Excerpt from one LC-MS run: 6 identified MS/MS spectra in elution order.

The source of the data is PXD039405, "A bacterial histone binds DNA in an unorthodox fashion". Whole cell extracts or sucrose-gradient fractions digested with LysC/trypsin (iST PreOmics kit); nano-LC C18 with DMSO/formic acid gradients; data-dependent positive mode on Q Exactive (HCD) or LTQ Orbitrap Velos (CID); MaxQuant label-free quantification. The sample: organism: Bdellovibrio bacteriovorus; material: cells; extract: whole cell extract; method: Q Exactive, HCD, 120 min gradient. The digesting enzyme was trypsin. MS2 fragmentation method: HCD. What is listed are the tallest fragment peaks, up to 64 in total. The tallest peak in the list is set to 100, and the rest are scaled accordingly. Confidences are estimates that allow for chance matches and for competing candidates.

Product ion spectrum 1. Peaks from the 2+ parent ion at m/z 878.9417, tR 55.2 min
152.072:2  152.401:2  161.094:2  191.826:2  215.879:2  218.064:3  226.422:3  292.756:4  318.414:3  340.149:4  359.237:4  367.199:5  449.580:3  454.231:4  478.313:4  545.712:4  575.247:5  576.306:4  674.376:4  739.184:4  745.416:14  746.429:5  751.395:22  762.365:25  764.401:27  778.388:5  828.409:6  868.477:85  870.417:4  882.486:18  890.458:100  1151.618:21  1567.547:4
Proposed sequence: VTSSNDPTAHAEVSAIR via the M+2 peak (90%)
Mods: none; Formula: C72H119N23O28; Theoretical neutral mass: 1753.8595 Da; Bond coverage: 6 of 16; Species: Bdellovibrio bacteriovorus; Neutral mass: 1755.869 Da (M+2 peak); Residues the ladder does not order: T2-D6, P7-A9, E12-S14, A15-R17
Marked peaks: y3 = 359.237, y11(2+) = 576.306, y6 = 674.376, y7 = 745.416, y16(2+) = 828.409, y8 = 882.486, y11 = 1151.618

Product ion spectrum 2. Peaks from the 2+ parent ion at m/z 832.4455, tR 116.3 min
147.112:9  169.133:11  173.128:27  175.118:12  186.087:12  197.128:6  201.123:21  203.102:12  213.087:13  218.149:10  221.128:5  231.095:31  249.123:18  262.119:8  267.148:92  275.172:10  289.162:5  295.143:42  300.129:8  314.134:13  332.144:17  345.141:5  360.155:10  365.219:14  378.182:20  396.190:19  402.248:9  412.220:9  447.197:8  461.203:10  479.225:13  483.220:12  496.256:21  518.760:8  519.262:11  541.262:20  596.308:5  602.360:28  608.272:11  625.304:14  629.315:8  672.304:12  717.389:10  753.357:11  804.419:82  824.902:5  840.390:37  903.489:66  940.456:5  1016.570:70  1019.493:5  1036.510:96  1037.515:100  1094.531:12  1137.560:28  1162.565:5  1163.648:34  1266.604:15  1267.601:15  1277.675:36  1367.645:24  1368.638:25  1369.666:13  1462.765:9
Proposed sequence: SLGQNFLVSDTVINR via the M+1 peak (99%)
Mods: none; Formula: C72H119N21O24; Theoretical neutral mass: 1661.8737 Da; Bond coverage: 12 of 14; Species: Bdellovibrio bacteriovorus; Neutral mass: 1662.876 Da (M+1 peak); Residues the ladder does not order: S1-L2, G3-Q4
Marked peaks: a2 = 173.128, y1 = 175.118, b2 = 201.123, y2 = 289.162, int(GQN) = 300.129, y3 = 402.248, int(GQNF) = 447.197, b5-NH3 = 483.220, y5 = 602.360, y6 = 717.389, y7 = 804.419, y8 = 903.489, y9 = 1016.570, b11 = 1162.565, y10 = 1163.648, y11 = 1277.675, y13 = 1462.765

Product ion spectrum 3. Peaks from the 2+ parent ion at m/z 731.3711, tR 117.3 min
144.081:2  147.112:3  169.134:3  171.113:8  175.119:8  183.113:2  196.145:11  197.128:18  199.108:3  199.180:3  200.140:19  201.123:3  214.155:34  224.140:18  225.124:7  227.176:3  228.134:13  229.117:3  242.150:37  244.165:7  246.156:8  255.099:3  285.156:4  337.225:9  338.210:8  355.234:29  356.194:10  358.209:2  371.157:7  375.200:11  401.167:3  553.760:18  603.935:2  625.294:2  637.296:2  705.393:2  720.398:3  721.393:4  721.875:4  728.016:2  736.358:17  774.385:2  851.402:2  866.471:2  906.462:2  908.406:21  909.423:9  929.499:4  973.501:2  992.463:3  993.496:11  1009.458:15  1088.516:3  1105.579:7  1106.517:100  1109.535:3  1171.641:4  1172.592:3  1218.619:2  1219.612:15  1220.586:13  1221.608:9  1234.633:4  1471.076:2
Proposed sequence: QLLPTGDVFDEAR via the M+1 peak (99%)
Mods: none; Formula: C64H101N17O22; Theoretical neutral mass: 1459.7307 Da; Bond coverage: 9 of 12; Species: Bdellovibrio bacteriovorus; Neutral mass: 1460.728 Da (M+1 peak); Residues the ladder does not order: Q1-L2, G6-D7, F9-D10
Marked peaks: int(PT-CO) = 171.113, y1 = 175.119, int(PT) = 199.108, int(LL-CO) = 199.180, a2 = 214.155, b2-H2O = 224.140, b2-NH3 = 225.124, int(LL) = 227.176, b2 = 242.150, y2 = 246.156, b3-H2O = 337.225, b3-NH3 = 338.210, b3 = 355.234, int(PTGD) = 371.157, y3 = 375.200, y10(2+) = 553.760, y5 = 637.296, prec-H2O(2+) = 721.875, y6 = 736.358, y8 = 908.406, y9 = 1009.458, y10 = 1106.517

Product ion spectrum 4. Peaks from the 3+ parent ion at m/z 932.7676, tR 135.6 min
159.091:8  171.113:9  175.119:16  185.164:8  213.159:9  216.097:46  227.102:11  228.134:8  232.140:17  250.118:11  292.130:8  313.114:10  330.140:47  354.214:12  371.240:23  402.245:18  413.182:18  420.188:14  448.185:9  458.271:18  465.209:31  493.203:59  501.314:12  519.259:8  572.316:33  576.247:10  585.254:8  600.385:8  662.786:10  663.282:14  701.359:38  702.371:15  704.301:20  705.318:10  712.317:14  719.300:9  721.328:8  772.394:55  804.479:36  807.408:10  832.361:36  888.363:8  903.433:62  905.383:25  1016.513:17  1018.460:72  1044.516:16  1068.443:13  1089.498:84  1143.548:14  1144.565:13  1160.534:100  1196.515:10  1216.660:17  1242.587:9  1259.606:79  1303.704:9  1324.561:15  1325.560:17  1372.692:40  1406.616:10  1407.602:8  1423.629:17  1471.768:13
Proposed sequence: SQNYPEWYQQVIVAADMAENSPVR via the M+1 peak (90%)
Mods: none; Formula: C123H183N33O40S; Theoretical neutral mass: 2794.3021 Da; Bond coverage: 20 of 23; Species: Bdellovibrio bacteriovorus; Neutral mass: 2795.281 Da (M+1 peak); Residues the ladder does not order: S1-Q2, P5-E6, P22-V23
Marked peaks: imm W = 159.091, int(VA) = 171.113, y1 = 175.119, int(VI-CO) = 185.164, int(VI) = 213.159, b2 = 216.097, int(PE) = 227.102, int(QV) = 228.134, int(YQ) = 292.130, b3-NH3 = 313.114, b3 = 330.140, y3-NH3 = 354.214, y3 = 371.240, int(PEW) = 413.182, int(YQQ) = 420.188, y4 = 458.271, a4 = 465.209, b4 = 493.203, int(YQQV) = 519.259, y5 = 572.316, int(YPEW) = 576.247, y6 = 701.359, int(PEWYQ) = 704.301, b6 = 719.300, y7 = 772.394, int(PEWYQQ) = 832.361, b7-NH3 = 888.363, y8 = 903.433, b7 = 905.383, y9 = 1018.460, b8 = 1068.443, y10 = 1089.498, y20-NH3(2+) = 1143.548, y11 = 1160.534, b9 = 1196.515, y12-NH3 = 1242.587, y12 = 1259.606, b10 = 1324.561, b10 M+1 = 1325.560, y13 = 1372.692, b11-NH3 = 1406.616, b11 = 1423.629, y14 = 1471.768

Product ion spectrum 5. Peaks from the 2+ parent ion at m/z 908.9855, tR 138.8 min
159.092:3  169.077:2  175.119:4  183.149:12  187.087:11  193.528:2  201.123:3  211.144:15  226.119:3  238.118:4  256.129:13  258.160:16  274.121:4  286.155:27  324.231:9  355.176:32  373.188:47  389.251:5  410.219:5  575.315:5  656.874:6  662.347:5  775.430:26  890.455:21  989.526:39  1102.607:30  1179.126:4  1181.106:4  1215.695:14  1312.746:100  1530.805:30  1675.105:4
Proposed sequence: VWSMPLIVDLSGEITR via the M+1 peak (99%)
Mods: none; Formula: C82H134N20O24S; Theoretical neutral mass: 1814.9601 Da; Bond coverage: 12 of 15; Species: Bdellovibrio bacteriovorus; Neutral mass: 1815.956 Da (M+1 peak); Residues the ladder does not order: V1-W2, G12-E13, I14-T15
Marked peaks: imm W = 159.092, y1 = 175.119, int(PL-CO) = 183.149, int(LS) = 201.123, int(PL) = 211.144, a2 = 258.160, int(WS) = 274.121, b2 = 286.155, int(PLI) = 324.231, b3-H2O = 355.176, b3 = 373.188, y3 = 389.251, y5 = 575.315, y12(2+) = 656.874, y6 = 662.347, y7 = 775.430, y8 = 890.455, y9 = 989.526, y10 = 1102.607, y11 = 1215.695, y12 = 1312.746, y14 = 1530.805

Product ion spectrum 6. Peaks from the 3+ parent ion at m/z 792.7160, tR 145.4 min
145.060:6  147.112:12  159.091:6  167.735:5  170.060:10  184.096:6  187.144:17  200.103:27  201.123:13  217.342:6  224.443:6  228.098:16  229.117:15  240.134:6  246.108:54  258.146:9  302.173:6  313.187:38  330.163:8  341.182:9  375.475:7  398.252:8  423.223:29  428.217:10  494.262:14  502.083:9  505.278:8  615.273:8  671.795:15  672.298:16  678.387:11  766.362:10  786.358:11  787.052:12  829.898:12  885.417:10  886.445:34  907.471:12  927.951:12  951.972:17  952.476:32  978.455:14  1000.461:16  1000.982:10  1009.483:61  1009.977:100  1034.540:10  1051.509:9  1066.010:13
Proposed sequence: SGTIDMISTLGLDLDQALAFEK + a calcium ion in place of two protons (+37.947 Da) (site open) (90%)
Species: Bdellovibrio bacteriovorus; Neutral mass: 2375.126 Da
Marked peaks: b2 = 145.060, y1 = 147.112, int(QA) = 200.103, int(IS) = 201.123, b3-H2O = 228.098, int(ID) = 229.117, b3 = 246.108, y2-H2O = 258.146, int(QAL) = 313.187, int(TID) = 330.163, b4-H2O = 341.182, y3 = 423.223, y4 = 494.262, y6 = 678.387, prec-NH3(3+) = 787.052, y15(2+) = 829.898, y16(2+) = 886.445, y17(2+) = 951.972, y17(2+) M+1 = 952.476, y18-H2O(2+) = 1000.461, y18-NH3(2+) = 1000.982, y18(2+) = 1009.483, y18(2+) M+1 = 1009.977, y9 = 1034.540, y19(2+) = 1066.010